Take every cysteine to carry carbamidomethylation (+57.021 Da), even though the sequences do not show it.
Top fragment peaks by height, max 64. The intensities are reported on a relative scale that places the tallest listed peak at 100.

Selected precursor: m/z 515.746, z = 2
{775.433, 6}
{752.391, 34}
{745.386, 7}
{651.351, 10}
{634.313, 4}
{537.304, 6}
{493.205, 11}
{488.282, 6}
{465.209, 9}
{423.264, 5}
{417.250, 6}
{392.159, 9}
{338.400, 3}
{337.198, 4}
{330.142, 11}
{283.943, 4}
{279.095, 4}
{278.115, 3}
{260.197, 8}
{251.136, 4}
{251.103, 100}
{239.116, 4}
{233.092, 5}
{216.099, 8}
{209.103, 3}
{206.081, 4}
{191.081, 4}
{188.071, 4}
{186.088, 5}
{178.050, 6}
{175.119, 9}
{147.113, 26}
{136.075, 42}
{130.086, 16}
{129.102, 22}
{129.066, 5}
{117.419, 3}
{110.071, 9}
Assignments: [(147.113, "y1"), (260.197, "y2"), (423.264, "y3"), (537.304, "y4"), (651.351, "y5"), (752.391, "y6"), (279.095, "b2"), (129.102, "y1-18"), (130.086, "y1-17"), (634.313, "y5-17"), (251.103, "a2"), (216.099, "TN internal"), (278.115, "NY internal"), (330.142, "TNN internal"), (392.159, "NNY internal"), (493.205, "YTNN internal"), (136.075, "Imm-Y")]
Peptide matches:
- DYTNNYIK - 99%
Chemical formula: C46H67N11O16; Calculated monoisotopic mass: 1029.4767 Da; Measured neutral mass: 1029.477 Da

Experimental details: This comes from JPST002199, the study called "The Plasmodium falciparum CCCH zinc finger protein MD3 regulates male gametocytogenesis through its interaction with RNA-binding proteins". The study asks how the CCCH zinc finger protein MD3 controls male gametocyte development in Plasmodium falciparum. Proximity labelling (BioID) of MD3 in gametocytes, followed by mass spectrometry of the biotinylated proteins, was used to map its interaction network. The sample: organism: Plasmodium falciparum. Digestion enzyme: trypsin. Which fragmentation method? HCD.